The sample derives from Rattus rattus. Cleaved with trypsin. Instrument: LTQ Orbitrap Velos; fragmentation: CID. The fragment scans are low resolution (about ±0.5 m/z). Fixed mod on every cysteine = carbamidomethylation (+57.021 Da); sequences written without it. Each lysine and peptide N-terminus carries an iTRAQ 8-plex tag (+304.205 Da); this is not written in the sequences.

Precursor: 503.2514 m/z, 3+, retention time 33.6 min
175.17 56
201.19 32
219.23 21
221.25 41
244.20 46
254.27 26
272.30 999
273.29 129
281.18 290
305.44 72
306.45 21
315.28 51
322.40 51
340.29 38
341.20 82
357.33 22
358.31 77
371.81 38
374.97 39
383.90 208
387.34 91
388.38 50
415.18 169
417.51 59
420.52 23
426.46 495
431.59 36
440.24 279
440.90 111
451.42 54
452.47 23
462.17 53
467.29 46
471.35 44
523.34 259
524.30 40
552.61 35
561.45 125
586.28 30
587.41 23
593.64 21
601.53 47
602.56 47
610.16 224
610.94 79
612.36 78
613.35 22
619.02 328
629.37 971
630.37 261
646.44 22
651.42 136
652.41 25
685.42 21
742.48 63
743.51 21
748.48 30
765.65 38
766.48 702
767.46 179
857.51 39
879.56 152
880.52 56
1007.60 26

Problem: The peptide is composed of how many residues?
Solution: 9 residues.

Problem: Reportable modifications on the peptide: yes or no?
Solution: Yes, list dioxidation on W1.

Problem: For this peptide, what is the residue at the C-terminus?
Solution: Arginine, symbol R.

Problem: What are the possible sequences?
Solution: W(diox)QDIQNDPR (90%)

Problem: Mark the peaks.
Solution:
  175.17 y1
  254.27 y2-H2O
  272.30 y2
  315.28 y5(2+)
  371.81 y6(2+)
  383.90 b3(2+)
  387.34 y3
  440.24 b4(2+)
  523.34 b1
  524.30 b1+i
  561.45 b6(2+)
  610.16 b7-H2O(2+)
  612.36 y5-NH3
  613.35 y5-NH3+i
  619.02 b7(2+)
  629.37 y5
  630.37 y5+i
  651.42 b2
  652.41 b2+i
  742.48 y6
  743.51 y6+i
  748.48 b3-H2O
  766.48 b3
  767.46 b3+i
  857.51 y7
  879.56 b4
  880.52 b4+i
  1007.60 b5

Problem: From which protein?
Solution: Chromodomain-helicase-DNA-binding protein 5 (Chd5, D3ZD32, Rattus norvegicus), residues 1750 to 1758 (not unique: other genes encoding it, 3).

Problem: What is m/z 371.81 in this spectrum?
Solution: m/z 371.81 is assigned as y6(2+), that is, the last 6 residues (IQNDPR), charge 2+.

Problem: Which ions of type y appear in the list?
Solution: y1, y2, y3, y5, y6 and y7.

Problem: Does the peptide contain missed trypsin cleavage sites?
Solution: Missed sites: 0.